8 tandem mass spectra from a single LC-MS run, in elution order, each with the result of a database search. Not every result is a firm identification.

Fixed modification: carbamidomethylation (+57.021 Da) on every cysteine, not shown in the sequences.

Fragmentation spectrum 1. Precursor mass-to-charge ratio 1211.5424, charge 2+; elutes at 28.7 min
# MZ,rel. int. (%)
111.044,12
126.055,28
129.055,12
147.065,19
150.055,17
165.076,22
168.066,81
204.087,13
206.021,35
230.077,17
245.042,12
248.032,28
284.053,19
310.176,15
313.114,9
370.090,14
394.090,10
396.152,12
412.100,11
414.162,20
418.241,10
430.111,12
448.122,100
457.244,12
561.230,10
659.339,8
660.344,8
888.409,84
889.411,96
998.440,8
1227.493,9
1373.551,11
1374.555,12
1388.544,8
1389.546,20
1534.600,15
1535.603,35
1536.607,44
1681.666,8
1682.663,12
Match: AANSGNTNAPDVVM(+15.99)TVTDDDDRK - 60%
Interpreted peaks:
  418.241 y3

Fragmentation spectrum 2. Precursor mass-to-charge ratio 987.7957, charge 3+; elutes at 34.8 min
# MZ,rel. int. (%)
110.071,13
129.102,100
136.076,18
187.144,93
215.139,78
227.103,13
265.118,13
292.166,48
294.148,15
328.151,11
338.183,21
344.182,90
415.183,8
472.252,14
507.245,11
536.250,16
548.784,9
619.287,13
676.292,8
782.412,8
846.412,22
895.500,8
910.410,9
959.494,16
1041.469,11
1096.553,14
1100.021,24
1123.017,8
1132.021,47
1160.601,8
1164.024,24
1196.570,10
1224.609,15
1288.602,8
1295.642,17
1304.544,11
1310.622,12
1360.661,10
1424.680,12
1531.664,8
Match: TIEYKPETSFNYEAGAHLNLM(+15.99)GGQM(+15.99)K - 90%
Theoretical neutral mass: 2960.3684 Da
Intensity explained: 80%
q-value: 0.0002
Interpreted peaks:
  110.071 immonium H
  129.102 y1-H2O
  136.076 immonium Y
  187.144 a2
  215.139 b2
  227.103 internal-PE
  292.166 internal-YK
  294.148 y2
  328.151 internal-PET
  344.182 b3
  415.183 internal-PETS
  472.252 y5-CH4SO
  507.245 b4
  536.250 y5
  619.287 y6-CH4SO
  676.292 internal-PETSFN
  846.412 y8-CH4SO
  910.410 y8
  959.494 y9-CH4SO
  1096.553 y10-CH4SO
  1132.021 y21-CH4SO^2
  1164.024 y21^2
  1224.609 y12-CH4SO
  1288.602 y12
  1310.622 b11

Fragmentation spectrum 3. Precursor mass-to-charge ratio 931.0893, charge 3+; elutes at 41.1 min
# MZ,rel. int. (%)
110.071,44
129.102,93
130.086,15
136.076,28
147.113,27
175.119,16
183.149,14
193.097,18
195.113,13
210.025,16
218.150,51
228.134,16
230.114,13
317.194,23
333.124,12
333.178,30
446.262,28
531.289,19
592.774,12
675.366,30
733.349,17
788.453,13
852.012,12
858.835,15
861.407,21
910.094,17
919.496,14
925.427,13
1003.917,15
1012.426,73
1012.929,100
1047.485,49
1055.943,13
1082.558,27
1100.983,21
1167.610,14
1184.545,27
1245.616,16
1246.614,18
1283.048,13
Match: KVM(+15.99)SELQDMDESHYYMITQLDAK - 55%; or KVMSELQDM(+15.99)DESHYYMITQLDAK - 35%
Interpreted peaks for the first candidate:
  110.071 immonium H
  129.102 y1-H2O
  130.086 y1-NH3
  136.076 immonium Y
  147.113 y1
  218.150 y2
  333.178 y3
  446.262 y4
  675.366 y6
  788.453 y7
  919.496 y8
  925.427 p-NH3^3
  1082.558 y9
  1245.616 y10
  1246.614 y10+i

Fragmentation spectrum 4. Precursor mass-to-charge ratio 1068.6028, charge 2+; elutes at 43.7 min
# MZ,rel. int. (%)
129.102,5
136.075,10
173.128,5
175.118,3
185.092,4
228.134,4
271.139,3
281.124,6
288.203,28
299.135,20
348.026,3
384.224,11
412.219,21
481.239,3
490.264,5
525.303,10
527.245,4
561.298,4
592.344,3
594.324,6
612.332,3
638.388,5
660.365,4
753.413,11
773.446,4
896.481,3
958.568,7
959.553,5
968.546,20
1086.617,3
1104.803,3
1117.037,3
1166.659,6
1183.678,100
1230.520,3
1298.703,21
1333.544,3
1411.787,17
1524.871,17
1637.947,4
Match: SIPSNILLDPQGKIVASDLR - 99%
Theoretical neutral mass: 2135.1950 Da
Intensity explained: 83%
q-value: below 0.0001
Interpreted peaks:
  173.128 a2
  175.118 y1
  185.092 internal-PS
  228.134 internal-NI
  281.124 internal-PSN-H2O
  288.203 y2
  299.135 internal-PSN
  412.219 internal-IPSN
  481.239 b5-H2O
  490.264 y4
  525.303 internal-PSNIL
  561.298 y5
  592.344 y11^2
  594.324 b6-H2O
  612.332 b6
  638.388 internal-PSNILL
  660.365 y6
  773.446 y7
  958.568 y9
  968.546 y18^2
  1086.617 y10
  1166.659 y11-NH3
  1183.678 y11
  1298.703 y12
  1411.787 y13
  1524.871 y14
  1637.947 y15

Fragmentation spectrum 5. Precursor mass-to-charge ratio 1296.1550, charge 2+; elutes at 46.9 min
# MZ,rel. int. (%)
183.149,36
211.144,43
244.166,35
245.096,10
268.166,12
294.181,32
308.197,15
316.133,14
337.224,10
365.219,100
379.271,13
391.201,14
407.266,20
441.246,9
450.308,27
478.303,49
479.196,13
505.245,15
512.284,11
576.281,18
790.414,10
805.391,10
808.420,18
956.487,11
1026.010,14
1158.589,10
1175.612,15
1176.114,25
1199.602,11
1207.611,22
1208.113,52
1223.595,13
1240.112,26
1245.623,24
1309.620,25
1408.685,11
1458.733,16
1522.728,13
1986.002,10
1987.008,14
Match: IPPVAPM(+15.99)AYLNVSGNNFTLANM(+15.99)PK - 99%
Theoretical neutral mass: 2590.2924 Da
Intensity explained: 70%
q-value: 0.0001
Interpreted peaks:
  183.149 a2
  211.144 b2
  244.166 y2
  268.166 internal-PVA
  294.181 internal-PPV
  308.197 b3
  316.133 internal-APM(+15.99)
  365.219 internal-PPVA
  379.271 a4
  391.201 y3
  407.266 b4
  441.246 y4-CH4SO
  450.308 a5
  478.303 b5
  479.196 internal-PM(+15.99)AY
  505.245 y4
  512.284 y5-CH4SO
  576.281 y5
  790.414 y7
  956.487 b9
  1158.589 y11-CH4SO
  1245.623 y12-CH4SO
  1309.620 y12
  1408.685 y13
  1458.733 y14-CH4SO
  1522.728 y14

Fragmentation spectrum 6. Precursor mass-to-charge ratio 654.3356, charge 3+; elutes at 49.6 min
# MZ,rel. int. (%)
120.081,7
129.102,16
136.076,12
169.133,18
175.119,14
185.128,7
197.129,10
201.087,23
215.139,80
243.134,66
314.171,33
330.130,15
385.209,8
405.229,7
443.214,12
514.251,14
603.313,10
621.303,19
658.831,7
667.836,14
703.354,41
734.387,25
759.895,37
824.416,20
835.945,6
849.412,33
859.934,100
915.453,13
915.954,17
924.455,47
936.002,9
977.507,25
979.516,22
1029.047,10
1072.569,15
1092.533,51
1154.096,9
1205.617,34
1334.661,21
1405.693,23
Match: IEAEIAEIDKDLSEMVR - 99%
Theoretical neutral mass: 1959.9823 Da
Intensity explained: 84%
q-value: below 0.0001
Interpreted peaks:
  175.119 y1
  185.128 internal-IA
  201.087 internal-EA
  215.139 a2
  243.134 b2
  314.171 b3
  330.130 internal-EAE
  385.209 internal-AEIA
  405.229 y3
  443.214 b4
  603.313 y10^2
  621.303 y5
  658.831 y11-H2O^2
  667.836 y11^2
  703.354 y12^2
  734.387 y6
  759.895 y13^2
  824.416 y14^2
  849.412 y7
  859.934 y15^2
  915.453 y16-H2O^2
  915.954 y16-H2O^2+i
  924.455 y16^2
  977.507 y8
  1092.533 y9
  1205.617 y10
  1334.661 y11
  1405.693 y12

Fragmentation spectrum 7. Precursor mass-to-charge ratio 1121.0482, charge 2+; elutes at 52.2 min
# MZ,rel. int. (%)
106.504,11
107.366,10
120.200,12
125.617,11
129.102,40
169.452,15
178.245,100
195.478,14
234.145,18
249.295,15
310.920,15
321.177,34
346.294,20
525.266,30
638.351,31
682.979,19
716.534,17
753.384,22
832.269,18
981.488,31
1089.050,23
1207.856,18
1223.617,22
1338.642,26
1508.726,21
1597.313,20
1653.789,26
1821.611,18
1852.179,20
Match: IKEM(+15.99)AGSAVDELLDDLGFSSK - 90%
Theoretical neutral mass: 2240.0882 Da
Intensity explained: 41%
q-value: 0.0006
Interpreted peaks:
  129.102 y1-H2O
  234.145 y2
  321.177 y3
  525.266 y5
  638.351 y6
  753.384 y7
  981.488 y9
  1089.050 p-CH4SO^2
  1223.617 y11
  1338.642 y12

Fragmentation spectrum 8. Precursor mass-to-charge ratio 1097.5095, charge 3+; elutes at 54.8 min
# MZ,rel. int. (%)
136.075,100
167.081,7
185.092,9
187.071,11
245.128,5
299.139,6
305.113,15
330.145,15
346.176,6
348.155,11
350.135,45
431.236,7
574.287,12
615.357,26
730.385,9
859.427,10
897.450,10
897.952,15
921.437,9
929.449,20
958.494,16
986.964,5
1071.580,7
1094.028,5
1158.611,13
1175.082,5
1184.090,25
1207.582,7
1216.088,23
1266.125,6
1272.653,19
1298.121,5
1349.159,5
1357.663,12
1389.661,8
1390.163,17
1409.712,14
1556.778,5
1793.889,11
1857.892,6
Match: DAYYPSYPFTLDGPM(+15.99)FHNSIVEDALANAR - 99%
Theoretical neutral mass: 3289.5026 Da
Intensity explained: 91%
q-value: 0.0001
Interpreted peaks:
  136.075 immonium Y
  167.081 internal-PS-H2O
  185.092 internal-PS
  187.071 b2
  245.128 internal-PF
  330.145 internal-YPS-H2O
  346.176 internal-PFT
  348.155 internal-YPS
  350.135 b3
  431.236 y4
  574.287 internal-PFTLD
  615.357 y6
  730.385 y7
  859.427 y8
  897.450 y17-CH4SO^2
  897.952 y17-CH4SO^2+i
  929.449 y17^2
  958.494 y9
  986.964 y18^2
  1071.580 y10
  1094.028 y20^2
  1158.611 y11
  1184.090 y22-CH4SO^2
  1207.582 y22-NH3^2
  1216.088 y22^2
  1272.653 y12
  1357.663 y25-CH4SO^2
  1389.661 y25^2
  1390.163 y25^2+i
  1409.712 y13
  1556.778 y14
  1793.889 y17-CH4SO
  1857.892 y17

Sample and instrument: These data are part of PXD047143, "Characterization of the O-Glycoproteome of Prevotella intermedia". Species sampled: Prevotella intermedia ATCC 25611 = DSM 20706. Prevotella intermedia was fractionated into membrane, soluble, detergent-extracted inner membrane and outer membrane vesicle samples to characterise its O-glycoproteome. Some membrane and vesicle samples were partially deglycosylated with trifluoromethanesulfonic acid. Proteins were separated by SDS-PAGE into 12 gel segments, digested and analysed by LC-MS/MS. Sample conditions: strain: ATCC 25611. The proteins underwent trypsin digestion. Spectra were acquired on Orbitrap Fusion Lumos.